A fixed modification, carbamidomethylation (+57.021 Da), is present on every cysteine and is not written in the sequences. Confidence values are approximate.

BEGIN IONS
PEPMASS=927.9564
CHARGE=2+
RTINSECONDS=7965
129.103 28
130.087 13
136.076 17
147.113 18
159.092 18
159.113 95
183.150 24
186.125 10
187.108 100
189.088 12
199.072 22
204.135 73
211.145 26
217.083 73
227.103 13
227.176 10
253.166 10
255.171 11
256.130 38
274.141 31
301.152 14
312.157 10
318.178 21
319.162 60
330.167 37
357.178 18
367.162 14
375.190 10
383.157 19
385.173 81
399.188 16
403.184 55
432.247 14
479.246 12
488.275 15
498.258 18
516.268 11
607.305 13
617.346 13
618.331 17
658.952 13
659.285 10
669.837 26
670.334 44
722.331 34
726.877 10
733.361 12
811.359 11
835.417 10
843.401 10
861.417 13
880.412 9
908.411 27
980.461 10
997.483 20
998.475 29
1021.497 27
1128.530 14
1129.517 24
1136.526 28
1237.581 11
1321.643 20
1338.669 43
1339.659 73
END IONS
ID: SVSELPIMHQDWLN(+0.98)GK
Probability correct: 0.98
PTMs: deamidation on N14 | Calculated mass: 1853.8982 Da | Matched intensity: 76% | Backbone bonds with an ion: 13 of 15 | Precursor neutral mass: 1853.898 Da
Ions assigned:
- 147.113: y1
- 204.135: y2
- 319.162: y3
- 432.247: y4
- 618.331: y5
- 733.361: y6
- 861.417: y7
- 998.475: y8
- 1129.517: y9
- 1339.659: y11
- 670.334: y11^2
- 726.877: y12^2
- 187.108: b2
- 274.141: b3
- 403.184: b4
- 516.268: b5
- 1237.581: b11
- 129.103: y1-H2O
- 130.087: y1-NH3
- 186.125: y2-H2O
- 301.152: y3-H2O
- 843.401: y7-H2O
- 980.461: y8-H2O
- 1321.643: y11-H2O
- 256.130: b3-H2O
- 385.173: b4-H2O
- 498.258: b5-H2O
- 159.113: a2
- 375.190: a4
- 488.275: a5
- 183.150: internal-LP-CO
- 189.088: internal-SE-CO
- 199.072: internal-SE-H2O
- 211.145: internal-LP
- 217.083: internal-SE
- 312.157: internal-SEL-H2O
- 330.167: internal-SEL
- 479.246: internal-PIMH
- 607.305: internal-PIMHQ
- 722.331: internal-PIMHQD
- 159.092: imm W

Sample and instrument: Cleaved with trypsin. Tandem mass spectra were obtained on Q Exactive HF by means of HCD fragmentation.